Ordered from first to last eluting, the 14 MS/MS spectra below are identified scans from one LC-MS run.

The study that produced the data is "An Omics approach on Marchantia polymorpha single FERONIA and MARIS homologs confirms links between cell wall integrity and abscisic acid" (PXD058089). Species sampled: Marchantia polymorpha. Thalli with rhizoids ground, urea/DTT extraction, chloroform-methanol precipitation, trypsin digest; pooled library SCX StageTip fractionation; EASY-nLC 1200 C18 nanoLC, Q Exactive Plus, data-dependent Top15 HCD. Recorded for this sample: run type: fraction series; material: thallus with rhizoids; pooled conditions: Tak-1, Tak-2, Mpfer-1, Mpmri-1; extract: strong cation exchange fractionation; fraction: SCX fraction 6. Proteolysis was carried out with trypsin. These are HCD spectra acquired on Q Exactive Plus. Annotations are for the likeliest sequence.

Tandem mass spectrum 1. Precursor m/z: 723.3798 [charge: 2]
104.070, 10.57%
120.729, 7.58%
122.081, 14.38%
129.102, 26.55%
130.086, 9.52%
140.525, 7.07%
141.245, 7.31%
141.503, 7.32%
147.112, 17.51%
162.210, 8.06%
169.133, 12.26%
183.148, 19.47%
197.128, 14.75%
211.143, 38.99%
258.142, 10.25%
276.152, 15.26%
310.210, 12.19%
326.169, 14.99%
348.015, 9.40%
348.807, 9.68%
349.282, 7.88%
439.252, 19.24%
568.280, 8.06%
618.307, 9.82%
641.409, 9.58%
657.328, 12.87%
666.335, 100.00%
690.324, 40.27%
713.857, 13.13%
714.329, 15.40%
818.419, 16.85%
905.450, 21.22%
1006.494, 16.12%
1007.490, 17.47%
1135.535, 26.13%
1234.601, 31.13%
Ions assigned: y1+ = 147.112, y2+ = 276.152, y6+ = 690.324, y7+ = 818.419, y8+ = 905.450, y9+ = 1006.494, y10+ = 1135.535, y10++ = 568.280, y11+ = 1234.601, y12++ = 666.335, b2+ = 211.143, b3+ = 310.210, b4+ = 439.252, y1-H2O+ = 129.102, y1-NH3+ = 130.086, y2-H2O+ = 258.142, y12-H2O++ = 657.328, a2+ = 183.148, parent-H2O++ = 713.857, internal-PV-CO = 169.133, internal-PV = 197.128, internal-PVE = 326.169, y9+ 13C = 1007.490
Top candidate: LPVETSKPTSEEK selected as M+1, high
Share of listed intensity explained: 81%

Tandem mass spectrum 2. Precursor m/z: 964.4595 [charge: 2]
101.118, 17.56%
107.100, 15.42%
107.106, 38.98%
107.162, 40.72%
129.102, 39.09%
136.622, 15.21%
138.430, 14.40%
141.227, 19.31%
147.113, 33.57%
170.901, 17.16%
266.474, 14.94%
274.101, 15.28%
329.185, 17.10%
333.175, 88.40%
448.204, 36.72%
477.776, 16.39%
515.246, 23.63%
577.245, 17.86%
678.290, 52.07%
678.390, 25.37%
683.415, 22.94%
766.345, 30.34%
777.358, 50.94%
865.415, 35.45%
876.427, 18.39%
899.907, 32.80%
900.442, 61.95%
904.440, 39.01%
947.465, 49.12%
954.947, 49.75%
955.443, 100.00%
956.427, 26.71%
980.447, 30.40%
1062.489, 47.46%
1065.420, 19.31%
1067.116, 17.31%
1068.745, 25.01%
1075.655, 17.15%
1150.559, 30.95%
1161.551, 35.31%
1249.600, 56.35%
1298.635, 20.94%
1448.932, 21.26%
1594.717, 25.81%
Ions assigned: y1+ = 147.113, y3+ = 333.175, y4+ = 448.204, y5+ = 577.245, y6+ = 678.290, y7+ = 777.358, y8+ = 876.427, y9+ = 947.465, y10+ = 1062.489, y11+ = 1161.551, y12+ = 1298.635, y17++ = 899.907, b3+ = 329.185, b5+ = 515.246, b7+ = 766.345, b8+ = 865.415, b9+ = 980.447, b11+ = 1150.559, b12+ = 1249.600, b15+ = 1594.717, y1-H2O+ = 129.102, parent-H2O++ = 954.947, parent-NH3++ = 955.443
Top candidate: KAEGENHVDAVVTEDGEK selected as M+1, high
Share of listed intensity explained: 65%

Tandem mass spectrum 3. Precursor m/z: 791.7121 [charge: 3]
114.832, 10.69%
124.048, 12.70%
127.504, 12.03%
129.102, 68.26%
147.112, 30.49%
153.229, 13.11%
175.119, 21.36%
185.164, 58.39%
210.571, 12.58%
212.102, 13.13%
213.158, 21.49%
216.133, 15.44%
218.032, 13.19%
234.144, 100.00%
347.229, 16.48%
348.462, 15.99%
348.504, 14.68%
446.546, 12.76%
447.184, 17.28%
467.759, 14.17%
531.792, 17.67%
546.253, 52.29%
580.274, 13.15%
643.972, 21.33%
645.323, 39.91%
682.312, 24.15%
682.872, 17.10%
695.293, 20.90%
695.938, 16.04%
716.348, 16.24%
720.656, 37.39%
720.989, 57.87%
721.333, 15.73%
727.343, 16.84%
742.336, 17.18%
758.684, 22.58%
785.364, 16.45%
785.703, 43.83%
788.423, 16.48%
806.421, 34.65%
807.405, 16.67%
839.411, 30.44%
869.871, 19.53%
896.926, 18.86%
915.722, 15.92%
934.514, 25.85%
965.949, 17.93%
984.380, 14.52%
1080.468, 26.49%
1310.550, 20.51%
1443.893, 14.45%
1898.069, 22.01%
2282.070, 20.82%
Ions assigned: y1+ = 147.112, y2+ = 234.144, y3+ = 347.229, y8+ = 806.421, y9+ = 934.514, y9++ = 467.759, y11++ = 531.792, y17++ = 839.411, y18++ = 896.926, y20+++ = 682.312, y21++ = 1080.468, y21+++ = 720.656, b2+ = 213.158, b5+ = 580.274, b6+ = 695.293, b12+ = 1310.550, b17++ = 869.871, y1-H2O+ = 129.102, y2-H2O+ = 216.133, y8-H2O+ = 788.423, y14-NH3++ = 716.348, a2+ = 185.164, parent-H2O+++ = 785.364, parent-NH3+++ = 785.703, y21+++ 13C = 720.989
Top candidate: VIDDHDGTAQEEGAKGDVSTISK selected as M+1, fairly high
Share of listed intensity explained: 60%

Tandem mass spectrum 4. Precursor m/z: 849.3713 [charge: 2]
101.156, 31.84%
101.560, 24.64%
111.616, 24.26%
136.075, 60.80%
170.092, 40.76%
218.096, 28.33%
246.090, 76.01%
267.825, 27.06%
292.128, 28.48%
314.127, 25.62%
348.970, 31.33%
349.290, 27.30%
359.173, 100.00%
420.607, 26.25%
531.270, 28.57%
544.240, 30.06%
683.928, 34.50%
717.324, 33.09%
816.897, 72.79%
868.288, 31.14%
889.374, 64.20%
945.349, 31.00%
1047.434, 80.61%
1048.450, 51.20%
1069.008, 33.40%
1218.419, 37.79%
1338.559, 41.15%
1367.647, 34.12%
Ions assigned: y7+ = 717.324, y9+ = 889.374, y11+ = 1047.434, y13+ = 1338.559, b2+ = 246.090, b3+ = 359.173, a2+ = 218.096, internal-YQ = 292.128, Y immonium = 136.075
Top candidate: NMLYQSAGDADNQGGR selected as M+1, fairly high
Share of listed intensity explained: 44%

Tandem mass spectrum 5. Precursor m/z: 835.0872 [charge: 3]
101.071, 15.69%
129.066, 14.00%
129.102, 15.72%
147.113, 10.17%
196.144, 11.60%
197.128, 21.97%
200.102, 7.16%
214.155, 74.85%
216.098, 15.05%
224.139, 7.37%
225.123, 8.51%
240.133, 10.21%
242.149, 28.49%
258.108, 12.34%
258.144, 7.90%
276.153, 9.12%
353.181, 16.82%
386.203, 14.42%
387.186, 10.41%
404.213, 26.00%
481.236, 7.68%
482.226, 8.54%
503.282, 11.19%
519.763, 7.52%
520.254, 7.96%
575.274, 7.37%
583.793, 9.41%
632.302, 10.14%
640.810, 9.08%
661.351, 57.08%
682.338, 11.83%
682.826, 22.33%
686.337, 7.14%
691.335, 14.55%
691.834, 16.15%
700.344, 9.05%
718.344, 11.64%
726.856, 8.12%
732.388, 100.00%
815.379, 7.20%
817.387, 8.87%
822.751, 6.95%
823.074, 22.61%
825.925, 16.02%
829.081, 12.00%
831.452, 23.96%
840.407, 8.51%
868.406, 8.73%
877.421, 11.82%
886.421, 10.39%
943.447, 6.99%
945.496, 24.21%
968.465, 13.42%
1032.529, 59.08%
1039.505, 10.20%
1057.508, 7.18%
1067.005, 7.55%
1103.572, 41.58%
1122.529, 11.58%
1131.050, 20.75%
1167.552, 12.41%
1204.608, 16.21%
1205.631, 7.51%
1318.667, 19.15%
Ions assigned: y1+ = 147.113, y2+ = 276.153, y3+ = 404.213, y4+ = 503.282, y6+ = 661.351, y7+ = 732.388, y8+ = 831.452, y9+ = 945.496, y10+ = 1032.529, y11+ = 1103.572, y12+ = 1204.608, y13+ = 1318.667, y22++ = 1131.050, b2+ = 242.149, b13++ = 700.344, y1-H2O+ = 129.102, y2-H2O+ = 258.144, y3-H2O+ = 386.203, y3-NH3+ = 387.186, y22-NH3++ = 1122.529, b2-H2O+ = 224.139, b2-NH3+ = 225.123, b4-NH3+ = 353.181, b5-H2O+ = 481.236, b5-NH3+ = 482.226, b8-NH3+ = 840.407, b9-NH3+ = 968.465, b10-NH3+ = 1039.505, b10-H2O++ = 519.763, b10-NH3++ = 520.254, b11-NH3+ = 1167.552, b11-H2O++ = 583.793, b12-H2O++ = 640.810, b13-H2O++ = 691.335, b13-NH3++ = 691.834, b14-H2O++ = 726.856, b17-NH3++ = 877.421, a1+ = 101.071, a2+ = 214.155, parent-NH3+++ = 829.081, internal-GA = 129.066, internal-QA = 200.102, internal-NT = 216.098, internal-EQ = 258.108
Top candidate: QIGAEKTEQAQNTASNVAGTVQEK selected as M+1, high
Share of listed intensity explained: 79%

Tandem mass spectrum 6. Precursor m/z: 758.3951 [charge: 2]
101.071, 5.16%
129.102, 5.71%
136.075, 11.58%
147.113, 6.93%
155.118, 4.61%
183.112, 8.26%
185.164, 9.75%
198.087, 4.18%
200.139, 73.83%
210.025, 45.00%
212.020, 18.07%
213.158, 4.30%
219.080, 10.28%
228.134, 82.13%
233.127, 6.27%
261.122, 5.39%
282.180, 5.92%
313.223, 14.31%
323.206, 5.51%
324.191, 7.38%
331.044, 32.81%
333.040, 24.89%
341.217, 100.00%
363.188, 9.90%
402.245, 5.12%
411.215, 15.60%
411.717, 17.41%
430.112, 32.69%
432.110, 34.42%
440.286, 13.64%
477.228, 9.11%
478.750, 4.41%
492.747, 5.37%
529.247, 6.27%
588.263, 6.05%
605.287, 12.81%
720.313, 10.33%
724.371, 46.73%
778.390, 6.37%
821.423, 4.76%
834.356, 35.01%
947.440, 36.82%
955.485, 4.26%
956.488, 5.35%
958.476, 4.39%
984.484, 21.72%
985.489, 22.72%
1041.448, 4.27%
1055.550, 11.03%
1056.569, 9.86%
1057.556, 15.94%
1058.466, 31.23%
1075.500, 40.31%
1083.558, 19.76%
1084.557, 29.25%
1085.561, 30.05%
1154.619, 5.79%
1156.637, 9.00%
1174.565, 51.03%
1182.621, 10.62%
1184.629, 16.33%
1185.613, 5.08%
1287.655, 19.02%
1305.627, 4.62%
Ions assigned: y1+ = 147.113, y3+ = 363.188, y4+ = 477.228, y5+ = 605.287, y6+ = 720.313, y7+ = 834.356, y8+ = 947.440, y9+ = 1075.500, y10+ = 1174.565, y11+ = 1287.655, b2+ = 228.134, b3+ = 341.217, b4+ = 440.286, y1-H2O+ = 129.102, y5-NH3+ = 588.263, y9-NH3+ = 1058.466, y9-H2O++ = 529.247, b3-H2O+ = 323.206, b3-NH3+ = 324.191, a2+ = 200.139, a3+ = 313.223, internal-LV-CO = 185.164, internal-LV = 213.158, Q immonium = 101.071
Top candidate: NLLVQLNDQNSEK selected as M+1, high
Share of listed intensity explained: 51%

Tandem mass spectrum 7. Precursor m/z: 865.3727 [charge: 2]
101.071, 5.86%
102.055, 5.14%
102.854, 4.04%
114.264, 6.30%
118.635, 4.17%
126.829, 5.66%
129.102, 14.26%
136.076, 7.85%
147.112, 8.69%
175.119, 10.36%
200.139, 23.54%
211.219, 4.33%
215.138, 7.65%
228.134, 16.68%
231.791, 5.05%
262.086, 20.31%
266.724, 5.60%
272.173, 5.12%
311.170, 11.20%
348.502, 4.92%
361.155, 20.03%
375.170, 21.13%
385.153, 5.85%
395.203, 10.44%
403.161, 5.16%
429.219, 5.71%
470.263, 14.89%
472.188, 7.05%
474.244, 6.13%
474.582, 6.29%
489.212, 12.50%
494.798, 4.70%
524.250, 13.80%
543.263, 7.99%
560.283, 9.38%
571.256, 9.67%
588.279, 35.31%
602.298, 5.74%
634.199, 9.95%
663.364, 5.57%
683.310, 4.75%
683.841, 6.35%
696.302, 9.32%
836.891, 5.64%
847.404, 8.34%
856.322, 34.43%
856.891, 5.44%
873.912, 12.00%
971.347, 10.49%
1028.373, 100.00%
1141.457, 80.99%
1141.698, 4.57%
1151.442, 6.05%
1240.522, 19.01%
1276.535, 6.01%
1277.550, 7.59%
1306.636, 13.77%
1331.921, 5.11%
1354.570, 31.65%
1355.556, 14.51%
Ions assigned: y3+ = 395.203, y4+ = 524.250, y6+ = 696.302, y7+ = 856.322, y8+ = 971.347, y9+ = 1028.373, y10+ = 1141.457, y11+ = 1240.522, y12+ = 1354.570, b2+ = 228.134, b3+ = 375.170, b4+ = 489.212, b5+ = 588.279, b3-CH4SO+ = 311.170, b4-NH3+ = 472.188, b5-NH3+ = 571.256, a2+ = 200.139, a5+ = 560.283, internal-M(ox)N = 262.086, internal-M(ox)NV = 361.155, E immonium = 102.055, Y immonium = 136.076
Top candidate: NLM(ox)NVIGDC(cam)GDEYRG selected as M+1, high
Share of listed intensity explained: 65%

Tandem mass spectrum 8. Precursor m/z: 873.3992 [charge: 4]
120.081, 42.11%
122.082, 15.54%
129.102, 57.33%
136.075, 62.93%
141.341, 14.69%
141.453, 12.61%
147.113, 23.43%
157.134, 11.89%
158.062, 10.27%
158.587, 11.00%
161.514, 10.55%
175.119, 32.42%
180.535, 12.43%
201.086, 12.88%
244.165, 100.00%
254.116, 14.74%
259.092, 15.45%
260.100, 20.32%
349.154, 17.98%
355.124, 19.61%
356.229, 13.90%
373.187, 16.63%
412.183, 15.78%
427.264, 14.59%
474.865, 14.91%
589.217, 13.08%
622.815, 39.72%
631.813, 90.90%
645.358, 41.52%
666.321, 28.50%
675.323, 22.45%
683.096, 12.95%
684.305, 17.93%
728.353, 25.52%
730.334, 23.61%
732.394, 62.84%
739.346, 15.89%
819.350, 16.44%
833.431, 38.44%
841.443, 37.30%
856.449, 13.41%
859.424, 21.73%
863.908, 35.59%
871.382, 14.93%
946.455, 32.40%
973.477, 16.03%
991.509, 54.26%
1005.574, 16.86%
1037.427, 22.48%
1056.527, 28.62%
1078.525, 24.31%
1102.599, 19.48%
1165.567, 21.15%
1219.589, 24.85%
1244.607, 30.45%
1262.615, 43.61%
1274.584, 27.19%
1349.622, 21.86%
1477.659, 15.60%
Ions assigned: y1+ = 147.113, y2+ = 244.165, y7+ = 645.358, y8+ = 732.394, y9+ = 833.431, y11+ = 991.509, y12+ = 1078.525, y13+ = 1165.567, y14+ = 1262.615, y14++ = 631.813, y15++ = 675.323, b3+ = 356.229, b4+ = 427.264, b7+ = 728.353, b8+ = 841.443, b11+ = 1056.527, b12+ = 1219.589, b14+ = 1477.659, b14++ = 739.346, y1-H2O+ = 129.102, y11-H2O+ = 973.477, y14-H2O+ = 1244.607, y14-H2O++ = 622.815, b13-NH3++ = 666.321, b14-H2O++ = 730.334, internal-EE = 259.092, F immonium = 120.081, Y immonium = 136.075
Top candidate: KVQAGDELGTGYEEGSEEGGFSPSSGTTSGSGSLPK selected as M+1, fairly high
Share of listed intensity explained: 65%

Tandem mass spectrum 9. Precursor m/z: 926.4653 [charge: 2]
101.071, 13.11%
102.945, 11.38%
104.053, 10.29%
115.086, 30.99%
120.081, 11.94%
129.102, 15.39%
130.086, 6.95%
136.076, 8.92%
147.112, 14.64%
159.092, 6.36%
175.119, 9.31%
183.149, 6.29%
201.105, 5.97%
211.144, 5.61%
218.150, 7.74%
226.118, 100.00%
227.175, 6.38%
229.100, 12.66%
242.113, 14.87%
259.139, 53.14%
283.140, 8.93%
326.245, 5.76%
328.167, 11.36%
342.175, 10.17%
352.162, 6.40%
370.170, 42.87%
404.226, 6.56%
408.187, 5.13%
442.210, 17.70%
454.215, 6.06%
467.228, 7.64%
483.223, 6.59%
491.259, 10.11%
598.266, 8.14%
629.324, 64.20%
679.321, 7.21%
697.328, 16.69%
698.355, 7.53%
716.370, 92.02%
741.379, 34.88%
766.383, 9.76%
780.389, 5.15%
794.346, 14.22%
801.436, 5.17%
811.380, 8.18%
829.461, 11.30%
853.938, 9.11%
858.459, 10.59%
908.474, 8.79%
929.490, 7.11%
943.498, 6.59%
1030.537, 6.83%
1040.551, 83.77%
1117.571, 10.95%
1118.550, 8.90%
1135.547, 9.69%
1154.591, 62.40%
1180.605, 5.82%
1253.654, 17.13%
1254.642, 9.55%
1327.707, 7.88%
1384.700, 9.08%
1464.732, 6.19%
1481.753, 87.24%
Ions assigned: y1+ = 147.112, y2+ = 218.150, y3+ = 404.226, y4+ = 491.259, y7+ = 716.370, y8+ = 829.461, y9+ = 943.498, y10+ = 1040.551, y11+ = 1154.591, y12+ = 1253.654, y13+ = 1384.700, y14+ = 1481.753, y14++ = 741.379, y16++ = 853.938, b3+ = 242.113, b4+ = 370.170, b5+ = 467.228, b6+ = 598.266, b7+ = 697.328, b8+ = 811.380, b11+ = 1135.547, y1-H2O+ = 129.102, y1-NH3+ = 130.086, y7-H2O+ = 698.355, y14-NH3+ = 1464.732, b4-H2O+ = 352.162, b7-H2O+ = 679.321, b8-NH3+ = 794.346, a4+ = 342.175, internal-LP-CO = 183.149, internal-PM-CO = 201.105, internal-LP = 211.144, internal-PQ = 226.118, internal-PM = 229.100, internal-GPQ = 283.140, internal-PMV = 328.167, internal-PMVN = 442.210, Q immonium = 101.071, M immonium = 104.053, W immonium = 159.092
Top candidate: SGPQPMVNPNLPGASWAK selected as M+1, high
Share of listed intensity explained: 72%

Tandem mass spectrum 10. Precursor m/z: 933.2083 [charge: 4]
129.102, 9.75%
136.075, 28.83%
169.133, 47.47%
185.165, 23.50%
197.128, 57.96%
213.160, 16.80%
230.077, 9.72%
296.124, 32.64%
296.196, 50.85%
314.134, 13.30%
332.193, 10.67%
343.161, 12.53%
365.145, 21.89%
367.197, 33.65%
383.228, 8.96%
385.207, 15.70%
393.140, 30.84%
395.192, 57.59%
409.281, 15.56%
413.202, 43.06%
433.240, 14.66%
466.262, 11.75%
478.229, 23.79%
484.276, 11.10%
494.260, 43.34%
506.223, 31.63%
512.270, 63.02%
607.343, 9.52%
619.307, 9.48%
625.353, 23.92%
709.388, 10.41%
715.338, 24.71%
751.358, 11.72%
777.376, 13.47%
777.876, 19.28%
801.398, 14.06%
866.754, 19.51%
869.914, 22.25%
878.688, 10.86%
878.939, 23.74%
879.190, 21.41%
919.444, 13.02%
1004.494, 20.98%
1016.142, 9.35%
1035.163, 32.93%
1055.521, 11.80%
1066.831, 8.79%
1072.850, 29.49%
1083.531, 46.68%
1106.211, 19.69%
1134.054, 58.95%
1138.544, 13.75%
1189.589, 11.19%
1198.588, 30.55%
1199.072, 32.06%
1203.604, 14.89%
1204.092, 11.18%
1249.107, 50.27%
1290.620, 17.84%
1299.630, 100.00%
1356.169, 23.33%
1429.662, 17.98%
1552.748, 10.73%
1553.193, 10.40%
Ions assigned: y3+ = 332.193, y4+ = 433.240, y6+ = 709.388, y10+ = 1138.544, y13+ = 1429.662, y13++ = 715.338, y16++ = 869.914, y17++ = 919.444, y19++ = 1004.494, y21++ = 1083.531, y22++ = 1134.054, y24++ = 1249.107, y25++ = 1299.630, y25+++ = 866.754, y26++ = 1356.169, y29+++ = 1016.142, y30+++ = 1035.163, y31+++ = 1072.850, y34++++ = 878.688, b3+ = 314.134, b4+ = 413.202, b5+ = 512.270, b6+ = 625.353, b24++ = 1198.588, y1-H2O+ = 129.102, y25-H2O++ = 1290.620, b3-H2O+ = 296.124, b4-H2O+ = 395.192, b5-H2O+ = 494.260, b6-H2O+ = 607.343, b24-H2O++ = 1189.589, a4+ = 385.207, a5+ = 484.276, internal-PV-CO = 169.133, internal-VI-CO = 185.165, internal-PV = 197.128, internal-VI = 213.160, internal-GGD = 230.077, internal-PVV = 296.196, internal-IGGD = 343.161, internal-SPVV = 383.228, internal-GGDY = 393.140, internal-PVVI = 409.281, Y immonium = 136.075, y34++++ 13C = 878.939, y34++++ 13C2 = 879.190
Top candidate: ESPVVIGGDYITTETGTGLVHTAPGHGQEDYITGQK selected as M+2, high
Share of listed intensity explained: 80%

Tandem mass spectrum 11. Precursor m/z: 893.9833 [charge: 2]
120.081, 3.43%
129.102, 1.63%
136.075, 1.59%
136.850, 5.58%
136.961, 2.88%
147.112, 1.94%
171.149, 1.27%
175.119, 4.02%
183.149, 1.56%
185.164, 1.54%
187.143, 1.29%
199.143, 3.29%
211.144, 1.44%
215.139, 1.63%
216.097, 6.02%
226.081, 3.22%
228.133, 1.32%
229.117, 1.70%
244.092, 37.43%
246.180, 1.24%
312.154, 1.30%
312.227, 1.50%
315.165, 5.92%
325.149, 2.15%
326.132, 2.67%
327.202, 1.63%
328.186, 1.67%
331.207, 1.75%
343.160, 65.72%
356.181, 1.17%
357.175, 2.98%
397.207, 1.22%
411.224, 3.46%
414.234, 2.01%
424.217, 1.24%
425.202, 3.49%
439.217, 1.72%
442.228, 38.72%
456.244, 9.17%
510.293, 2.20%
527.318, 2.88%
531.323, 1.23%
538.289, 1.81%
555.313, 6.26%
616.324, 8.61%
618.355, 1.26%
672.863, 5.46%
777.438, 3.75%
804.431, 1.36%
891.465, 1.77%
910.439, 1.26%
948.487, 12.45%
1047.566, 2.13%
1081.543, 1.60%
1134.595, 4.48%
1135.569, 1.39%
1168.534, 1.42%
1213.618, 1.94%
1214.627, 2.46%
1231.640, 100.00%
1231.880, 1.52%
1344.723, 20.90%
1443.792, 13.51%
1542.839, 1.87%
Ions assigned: y1+ = 175.119, y3+ = 331.207, y5+ = 531.323, y6+ = 618.355, y7+ = 804.431, y8+ = 891.465, y9+ = 948.487, y11+ = 1134.595, y12+ = 1231.640, y12++ = 616.324, y13+ = 1344.723, y13++ = 672.863, y14+ = 1443.792, b2+ = 244.092, b3+ = 343.160, b4+ = 442.228, b5+ = 555.313, y12-H2O+ = 1213.618, b2-H2O+ = 226.081, b3-H2O+ = 325.149, b3-NH3+ = 326.132, b4-H2O+ = 424.217, b4-NH3+ = 425.202, b5-NH3+ = 538.289, a2+ = 216.097, a3+ = 315.165, a4+ = 414.234, a5+ = 527.318, internal-VV-CO = 171.149, internal-LP-CO = 183.149, internal-VV = 199.143, internal-LP = 211.144, internal-EV = 229.117, internal-VVL = 312.227, internal-EVV = 328.186, y12-H2O+ 13C = 1214.627
Top candidate: NEVVLPSVGSWSSLGVR selected as M+1, high
Share of listed intensity explained: 85%

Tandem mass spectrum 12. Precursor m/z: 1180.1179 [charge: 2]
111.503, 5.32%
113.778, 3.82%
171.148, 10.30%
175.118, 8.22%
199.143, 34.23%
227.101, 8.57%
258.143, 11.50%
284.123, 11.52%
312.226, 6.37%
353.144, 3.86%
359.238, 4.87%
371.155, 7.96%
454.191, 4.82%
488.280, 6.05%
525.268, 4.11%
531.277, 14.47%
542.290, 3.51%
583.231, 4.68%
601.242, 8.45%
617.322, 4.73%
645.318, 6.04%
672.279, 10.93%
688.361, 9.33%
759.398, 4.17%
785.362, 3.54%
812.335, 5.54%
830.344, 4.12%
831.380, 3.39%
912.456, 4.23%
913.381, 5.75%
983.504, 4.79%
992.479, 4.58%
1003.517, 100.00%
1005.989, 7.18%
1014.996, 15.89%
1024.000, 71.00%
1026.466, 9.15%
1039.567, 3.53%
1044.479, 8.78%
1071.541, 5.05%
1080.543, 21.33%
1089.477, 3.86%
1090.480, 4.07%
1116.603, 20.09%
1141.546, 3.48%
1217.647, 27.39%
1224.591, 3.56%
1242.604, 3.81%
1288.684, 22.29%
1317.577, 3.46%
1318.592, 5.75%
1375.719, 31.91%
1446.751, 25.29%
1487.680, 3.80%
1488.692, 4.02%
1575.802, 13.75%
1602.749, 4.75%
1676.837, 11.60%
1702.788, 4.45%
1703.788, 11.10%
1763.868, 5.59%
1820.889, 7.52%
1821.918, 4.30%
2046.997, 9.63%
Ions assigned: y1+ = 175.118, y3+ = 359.238, y4+ = 488.280, y5+ = 617.322, y6+ = 688.361, y7+ = 759.398, y9+ = 1003.517, y10+ = 1116.603, y11+ = 1217.647, y12+ = 1288.684, y13+ = 1375.719, y14+ = 1446.751, y15+ = 1575.802, y16+ = 1676.837, y17+ = 1763.868, y18+ = 1820.889, y20+ = 2046.997, y20++ = 1024.000, y21++ = 1080.543, b2+ = 199.143, b3+ = 312.226, b9+ = 912.456, b10+ = 983.504, b13+ = 1242.604, y20-H2O++ = 1014.996, y21-H2O++ = 1071.541, b13-H2O+ = 1224.591, a2+ = 171.148, internal-PE = 227.101, internal-PEG = 284.123, internal-PEGS = 371.155, internal-PEGSTE = 601.242
Top candidate: VVLPEGSTEASATLPFAAEEALR selected as M+1, high
Share of listed intensity explained: 74%

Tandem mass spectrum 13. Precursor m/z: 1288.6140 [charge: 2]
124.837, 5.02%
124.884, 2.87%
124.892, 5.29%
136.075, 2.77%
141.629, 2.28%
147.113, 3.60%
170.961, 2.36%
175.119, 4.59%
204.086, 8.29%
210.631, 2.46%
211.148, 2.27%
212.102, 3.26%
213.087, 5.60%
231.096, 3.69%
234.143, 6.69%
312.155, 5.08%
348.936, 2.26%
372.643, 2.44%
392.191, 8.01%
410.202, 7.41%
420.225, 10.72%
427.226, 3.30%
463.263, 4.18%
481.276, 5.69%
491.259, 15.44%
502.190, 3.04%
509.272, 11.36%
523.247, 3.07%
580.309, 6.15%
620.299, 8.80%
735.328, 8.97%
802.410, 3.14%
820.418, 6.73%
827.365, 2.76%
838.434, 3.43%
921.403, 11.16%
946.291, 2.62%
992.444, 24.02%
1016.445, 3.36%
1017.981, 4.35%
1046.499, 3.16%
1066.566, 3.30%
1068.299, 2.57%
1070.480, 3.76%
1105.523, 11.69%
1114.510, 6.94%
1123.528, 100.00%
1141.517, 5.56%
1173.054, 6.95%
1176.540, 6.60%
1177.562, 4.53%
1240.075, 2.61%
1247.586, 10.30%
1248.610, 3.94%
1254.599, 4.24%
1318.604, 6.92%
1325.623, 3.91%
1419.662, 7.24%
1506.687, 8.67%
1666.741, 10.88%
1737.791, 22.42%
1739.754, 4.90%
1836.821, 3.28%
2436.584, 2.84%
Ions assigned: y1+ = 147.113, y2+ = 234.143, y3+ = 420.225, y4+ = 491.259, y5+ = 620.299, y6+ = 735.328, y7+ = 921.403, y8+ = 992.444, y9+ = 1105.523, y11+ = 1247.586, y15+ = 1666.741, y16+ = 1737.791, y19++ = 1017.981, y20++ = 1046.499, y22++ = 1123.528, y23++ = 1173.054, b2+ = 231.096, b9+ = 838.434, y22-H2O++ = 1114.510, b2-H2O+ = 213.087, b3-H2O+ = 312.155, b6-H2O+ = 523.247, b9-H2O+ = 820.418, internal-PGG = 212.102, internal-PGGPT = 410.202, internal-AWDE = 502.190, internal-PGGPTV = 509.272
Top candidate: ETVPGGPTVAC(cam)STAAAIAWDEAWSK selected as M+1, high
Share of listed intensity explained: 67%

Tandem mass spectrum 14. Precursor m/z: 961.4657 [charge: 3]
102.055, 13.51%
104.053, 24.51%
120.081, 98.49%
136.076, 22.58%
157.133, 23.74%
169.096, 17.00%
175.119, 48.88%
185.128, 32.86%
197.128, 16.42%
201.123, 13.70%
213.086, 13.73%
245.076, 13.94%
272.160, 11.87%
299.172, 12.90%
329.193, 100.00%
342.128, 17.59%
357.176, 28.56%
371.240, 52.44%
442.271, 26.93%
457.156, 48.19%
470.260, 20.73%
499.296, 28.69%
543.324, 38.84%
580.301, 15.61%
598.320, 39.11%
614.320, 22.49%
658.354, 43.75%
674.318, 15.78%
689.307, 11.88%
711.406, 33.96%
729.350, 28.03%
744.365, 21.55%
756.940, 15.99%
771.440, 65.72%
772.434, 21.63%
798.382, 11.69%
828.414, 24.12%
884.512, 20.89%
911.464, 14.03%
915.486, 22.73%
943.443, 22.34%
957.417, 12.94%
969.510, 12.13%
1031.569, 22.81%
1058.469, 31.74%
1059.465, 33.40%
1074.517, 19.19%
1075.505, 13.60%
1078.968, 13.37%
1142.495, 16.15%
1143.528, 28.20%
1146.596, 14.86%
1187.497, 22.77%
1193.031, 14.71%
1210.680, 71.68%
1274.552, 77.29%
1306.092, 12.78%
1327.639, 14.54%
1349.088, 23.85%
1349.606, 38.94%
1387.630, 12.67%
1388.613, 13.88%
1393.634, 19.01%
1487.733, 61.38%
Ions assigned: y1+ = 175.119, y3+ = 329.193, y4+ = 442.271, y5+ = 543.324, y6+ = 658.354, y7+ = 771.440, y8+ = 884.512, y9+ = 1031.569, y10+ = 1146.596, y13+ = 1487.733, y13++ = 744.365, b2+ = 169.096, b8+ = 798.382, b9+ = 911.464, b10+ = 1074.517, b13+ = 1393.634, b11-H2O+ = 1143.528, internal-LA-CO = 157.133, internal-LA = 185.128, internal-PV = 197.128, internal-PD = 213.086, internal-DE = 245.076, internal-PDE = 342.128, internal-PDED = 457.156, E immonium = 102.055, M immonium = 104.053, F immonium = 120.081, Y immonium = 136.076
Top candidate: APVLAEGC(cam)LYSMTPDEDFIIDTLPGR selected as M+2, high
Share of listed intensity explained: 51%